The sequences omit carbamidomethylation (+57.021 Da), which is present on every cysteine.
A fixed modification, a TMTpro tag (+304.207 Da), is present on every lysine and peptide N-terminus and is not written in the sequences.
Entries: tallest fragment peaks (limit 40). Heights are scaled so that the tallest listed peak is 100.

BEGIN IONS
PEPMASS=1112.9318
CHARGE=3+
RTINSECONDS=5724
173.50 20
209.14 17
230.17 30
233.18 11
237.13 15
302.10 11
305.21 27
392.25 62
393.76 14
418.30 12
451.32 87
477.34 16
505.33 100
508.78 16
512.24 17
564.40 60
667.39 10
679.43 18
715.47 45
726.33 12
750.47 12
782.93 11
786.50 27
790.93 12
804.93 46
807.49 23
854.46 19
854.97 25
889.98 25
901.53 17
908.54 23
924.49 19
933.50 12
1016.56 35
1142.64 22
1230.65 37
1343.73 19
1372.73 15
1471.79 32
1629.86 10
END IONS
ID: SLPLADDVDLQHVASVTESFTGADLK, 99%
Modified residues: only the fixed ones; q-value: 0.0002; Taxon: Rattus norvegicus
Fragment matches: 451.32 y(1) | 564.40 y(2) | 679.43 y(3) | 750.47 y(4) | 807.49 y(5) | 908.54 y(6) | 1142.64 y(8) | 1372.73 y(10) | 1629.86 y(13) | 392.25 b(1) | 505.33 b(2) | 715.47 b(4) | 786.50 b(5) | 901.53 b(6) | 1016.56 b(7) | 1230.65 b(9) | 1343.73 b(10) | 1471.79 b(11) | 804.93 b(12)++ | 854.46 b(13)++ | 889.98 b(14)++ | 933.50 b(15)++ | 924.49 b(15)-H2O++ | 477.34 a(2) | 209.14 int HV-CO | 237.13 int HV | 302.10 int ADD | 512.24 int PLADD | 305.21 tag ion | 854.97 b(13)++ M+1

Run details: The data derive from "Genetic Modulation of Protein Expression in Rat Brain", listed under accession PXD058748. The sample originates from Rattus norvegicus. The sample: material: whole brain. Proteins were subjected to digestion with trypsin. MS2 spectra: HCD, acquired on Orbitrap Fusion.